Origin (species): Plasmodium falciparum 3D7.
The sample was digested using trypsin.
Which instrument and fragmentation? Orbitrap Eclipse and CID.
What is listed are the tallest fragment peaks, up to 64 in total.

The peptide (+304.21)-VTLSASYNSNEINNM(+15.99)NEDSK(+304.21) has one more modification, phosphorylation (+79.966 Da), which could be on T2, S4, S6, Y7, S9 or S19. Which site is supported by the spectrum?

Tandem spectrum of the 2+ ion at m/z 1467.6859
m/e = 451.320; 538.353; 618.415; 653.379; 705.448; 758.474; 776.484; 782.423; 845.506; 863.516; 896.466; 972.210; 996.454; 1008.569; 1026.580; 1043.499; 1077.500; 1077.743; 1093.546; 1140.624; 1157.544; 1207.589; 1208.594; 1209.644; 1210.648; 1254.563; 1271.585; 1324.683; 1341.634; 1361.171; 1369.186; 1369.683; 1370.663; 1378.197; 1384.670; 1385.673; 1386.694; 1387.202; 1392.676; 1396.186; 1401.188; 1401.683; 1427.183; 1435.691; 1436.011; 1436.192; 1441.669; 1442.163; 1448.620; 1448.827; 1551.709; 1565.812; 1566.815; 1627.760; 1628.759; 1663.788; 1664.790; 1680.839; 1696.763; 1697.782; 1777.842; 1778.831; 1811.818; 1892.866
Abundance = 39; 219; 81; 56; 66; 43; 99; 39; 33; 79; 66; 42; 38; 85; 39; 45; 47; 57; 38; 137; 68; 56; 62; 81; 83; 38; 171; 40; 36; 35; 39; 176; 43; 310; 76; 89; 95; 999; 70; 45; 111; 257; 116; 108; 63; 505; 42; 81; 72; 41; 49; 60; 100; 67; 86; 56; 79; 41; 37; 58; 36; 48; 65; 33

The peptide is (+304.21)-VTLSASYNS(+79.97)NEINNM(+15.99)NEDSK(+304.21); the site is S9. Ion(s) b7 at 1026.580 and b8 at 1140.624: match for S9, no match for Y7. Agreement with b6 at 863.516, b7 at 1026.580 and b8 at 1140.624 is found for S9 but not for S6. b5 at 776.484, b6 at 863.516 and b8 at 1140.624: consistent with S9, not with S4.

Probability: 0.99
Fragment assignments: 451.320 (y1), 538.353 (y2), 618.415 (b3), 653.379 (y3), 705.448 (b4), 758.474 (b5-H2O), 776.484 (b5), 782.423 (y4), 845.506 (b6-H2O), 863.516 (b6), 896.466 (y5), 1008.569 (b7-H2O), 1026.580 (b7), 1043.499 (y6), 1093.546 (y7-CH4SO), 1140.624 (b8), 1157.544 (y7), 1207.589 (y8-CH4SO), 1208.594 (y8-CH4SO isotope), 1209.644 (b9-H3PO4), 1210.648 (b9-H3PO4 isotope), 1254.563 (y8-NH3), 1271.585 (y8), 1384.670 (y9), 1385.673 (y9 isotope), 1435.691 (prec-CH4SO 2+), 1565.812 (b12-H3PO4), 1566.815 (b12-H3PO4 isotope), 1627.760 (y11), 1628.759 (y11 isotope), 1663.788 (b12), 1664.790 (b12 isotope), 1777.842 (b13), 1778.831 (b13 isotope)